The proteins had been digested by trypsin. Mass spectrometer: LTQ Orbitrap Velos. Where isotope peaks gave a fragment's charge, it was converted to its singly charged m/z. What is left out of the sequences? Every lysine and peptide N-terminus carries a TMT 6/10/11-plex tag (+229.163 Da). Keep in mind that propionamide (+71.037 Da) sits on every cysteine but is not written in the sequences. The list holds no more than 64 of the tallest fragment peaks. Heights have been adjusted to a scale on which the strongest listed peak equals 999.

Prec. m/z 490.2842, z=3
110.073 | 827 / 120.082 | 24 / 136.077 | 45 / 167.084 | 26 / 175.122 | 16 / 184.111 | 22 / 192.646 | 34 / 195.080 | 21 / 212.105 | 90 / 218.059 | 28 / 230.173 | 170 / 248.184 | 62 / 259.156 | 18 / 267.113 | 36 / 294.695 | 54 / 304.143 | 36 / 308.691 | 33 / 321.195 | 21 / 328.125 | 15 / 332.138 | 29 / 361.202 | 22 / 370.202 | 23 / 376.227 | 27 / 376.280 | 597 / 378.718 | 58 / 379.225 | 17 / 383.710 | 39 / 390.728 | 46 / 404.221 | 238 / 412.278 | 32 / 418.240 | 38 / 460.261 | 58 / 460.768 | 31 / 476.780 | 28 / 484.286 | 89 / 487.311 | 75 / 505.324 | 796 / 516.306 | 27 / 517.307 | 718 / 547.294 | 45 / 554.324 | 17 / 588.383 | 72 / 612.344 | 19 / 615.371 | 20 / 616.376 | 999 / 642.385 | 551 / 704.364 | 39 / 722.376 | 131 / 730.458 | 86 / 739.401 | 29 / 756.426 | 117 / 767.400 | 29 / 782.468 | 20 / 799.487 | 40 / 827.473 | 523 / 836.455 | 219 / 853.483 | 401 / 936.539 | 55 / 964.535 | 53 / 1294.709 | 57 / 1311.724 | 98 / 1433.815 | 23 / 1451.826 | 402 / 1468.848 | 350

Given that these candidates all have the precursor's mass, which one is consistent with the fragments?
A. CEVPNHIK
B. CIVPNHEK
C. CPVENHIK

Candidate B, CIVPNHEK. Matched b and y ions: 3 for A, 13 for B and 3 for C.

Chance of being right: 99%
Assignments:
immonium H 110.073
int. PN-CO 184.111
int. PN 212.105
whole tag 230.173
int. HE 267.113
y4-NH3 2+ 370.202
a1 376.227
y1 376.280
y4 2+ 378.718
b1 404.221
y5-H2O 2+ 418.240
y6 2+ 476.780
precursor-H2O 3+ 484.286
y2-H2O 487.311
y2 505.324
b2 517.307
b7 2+ 547.294
a3 588.383
b3 616.376
y3 642.385
y4-NH3 739.401
y4 756.426
b5 827.473
y5-NH3 836.455
y5 853.483
a6 936.539
b6 964.535
precursor 1468.848